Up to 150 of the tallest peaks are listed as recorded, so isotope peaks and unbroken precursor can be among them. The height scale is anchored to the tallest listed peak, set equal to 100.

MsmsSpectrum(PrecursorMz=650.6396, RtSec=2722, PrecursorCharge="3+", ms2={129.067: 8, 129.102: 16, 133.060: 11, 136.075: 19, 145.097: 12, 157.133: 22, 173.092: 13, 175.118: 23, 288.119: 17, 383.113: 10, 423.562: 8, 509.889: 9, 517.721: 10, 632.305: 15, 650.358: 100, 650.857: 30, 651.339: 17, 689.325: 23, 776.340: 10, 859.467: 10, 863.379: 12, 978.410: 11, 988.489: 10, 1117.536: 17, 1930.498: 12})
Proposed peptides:
1) TADGTQLLTADSSGGSTPDR: 0.90
Monoisotopic mass: 1948.8974 Da; Matched intensity: 31%; Observed mass: 1948.897 Da; Termini: one end was not made by the enzyme; Stretches of unproven order: T1-A2, G4-A10, G15-D19
Marked peaks: 175.118 -> y1; 632.305 -> y6; 689.325 -> y7; 776.340 -> y8; 863.379 -> y9; 978.410 -> y10; 173.092 -> b2; 288.119 -> b3; 145.097 -> a2

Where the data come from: Taxonomy: Homo sapiens. Recorded for this sample: material: laser-microdissected kidney biopsy tissue (FFPE); clinical group: idiopathic nephrotic syndrome. Protein cleavage by trypsin. Acquired on Orbitrap Exploris 480 with HCD.